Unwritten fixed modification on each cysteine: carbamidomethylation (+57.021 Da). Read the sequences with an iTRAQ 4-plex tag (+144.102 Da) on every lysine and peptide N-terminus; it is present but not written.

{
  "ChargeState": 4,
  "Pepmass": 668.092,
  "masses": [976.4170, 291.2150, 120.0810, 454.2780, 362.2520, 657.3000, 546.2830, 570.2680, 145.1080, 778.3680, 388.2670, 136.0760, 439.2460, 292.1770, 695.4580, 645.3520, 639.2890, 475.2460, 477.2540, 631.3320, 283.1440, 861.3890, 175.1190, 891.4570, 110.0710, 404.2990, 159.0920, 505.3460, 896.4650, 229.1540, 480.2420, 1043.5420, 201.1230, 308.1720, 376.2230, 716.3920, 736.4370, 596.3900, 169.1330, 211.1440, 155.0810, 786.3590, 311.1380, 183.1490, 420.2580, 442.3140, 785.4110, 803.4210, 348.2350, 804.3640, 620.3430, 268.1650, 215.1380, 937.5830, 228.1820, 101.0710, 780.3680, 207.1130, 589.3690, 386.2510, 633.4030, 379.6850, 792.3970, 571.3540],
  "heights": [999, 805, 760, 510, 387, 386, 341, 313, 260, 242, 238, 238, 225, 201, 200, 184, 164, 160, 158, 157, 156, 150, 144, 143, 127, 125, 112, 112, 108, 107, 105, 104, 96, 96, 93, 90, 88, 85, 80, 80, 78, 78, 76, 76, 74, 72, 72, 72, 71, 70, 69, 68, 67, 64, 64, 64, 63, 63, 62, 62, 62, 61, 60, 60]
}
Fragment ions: 101.0710 (immonium Q) | 120.0810 (immonium F) | 145.1080 (cleaved tag) | 291.2150 (y1) | 404.2990 (y2) | 475.2460 (b4) | 505.3460 (y3) | 546.2830 (b5) | 633.4030 (y4) | 645.3520 (b6) | 716.3920 (b7) | 785.4110 (b8-H2O) | 803.4210 (b8)
Leading candidate: AGMAAVASPISNCDLESFAQTLK
Match probability: 0.90
Modifications: only the fixed ones
Molecular formula: C109[13C]6H189N29[15N]2O37S2
Theoretical neutral mass: 2668.3444 Da
Matched intensity: 29%
Bond coverage: 9 of 22
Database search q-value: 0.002
From protein: Long-chain fatty acid transport protein 4 (Slc27a4, Q91VE0)
Position in protein: 548-570

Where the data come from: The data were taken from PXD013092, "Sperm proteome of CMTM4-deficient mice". Sample origin: Mus musculus. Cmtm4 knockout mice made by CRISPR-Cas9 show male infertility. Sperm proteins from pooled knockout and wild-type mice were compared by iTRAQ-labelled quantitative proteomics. Sample details: material: sperm; itraq mix: Cmtm4 knockout and wild type. The digesting enzyme was trypsin. The measurements were made on Q Exactive.